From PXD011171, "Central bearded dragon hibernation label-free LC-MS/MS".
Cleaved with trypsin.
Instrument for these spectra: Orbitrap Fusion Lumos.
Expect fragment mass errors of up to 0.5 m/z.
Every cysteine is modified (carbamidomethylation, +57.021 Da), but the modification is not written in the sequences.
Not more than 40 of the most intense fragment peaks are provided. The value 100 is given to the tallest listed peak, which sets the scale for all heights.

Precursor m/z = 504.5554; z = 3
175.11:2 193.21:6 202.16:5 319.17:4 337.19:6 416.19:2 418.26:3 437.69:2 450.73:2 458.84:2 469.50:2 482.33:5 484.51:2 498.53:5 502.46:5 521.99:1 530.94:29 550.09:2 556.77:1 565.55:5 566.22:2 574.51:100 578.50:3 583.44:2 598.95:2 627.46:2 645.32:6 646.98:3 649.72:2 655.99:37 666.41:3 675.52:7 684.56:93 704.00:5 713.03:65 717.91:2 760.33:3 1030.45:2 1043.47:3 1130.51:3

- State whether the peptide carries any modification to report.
  Negative.

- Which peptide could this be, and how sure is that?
  SGGYSGSRDYYGSR
Conf.: very strong, 99%
Next best: none found

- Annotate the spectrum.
  175.11 (y1), 202.16 (b3), 319.17 (y3), 337.19 (a4), 482.33 (y4), 498.53 (precursor-H2O^3+), 502.46 (y8^2+), 530.94 (y9^2+), 574.51 (y10^2+), 645.32 (y5), 646.98 (y11-H2O^2+), 655.99 (y11^2+), 684.56 (y12^2+), 704.00 (y13-H2O^2+), 713.03 (y13^2+), 760.33 (y6), 1030.45 (b10), 1043.47 (y9-NH3), 1130.51 (y10-NH3)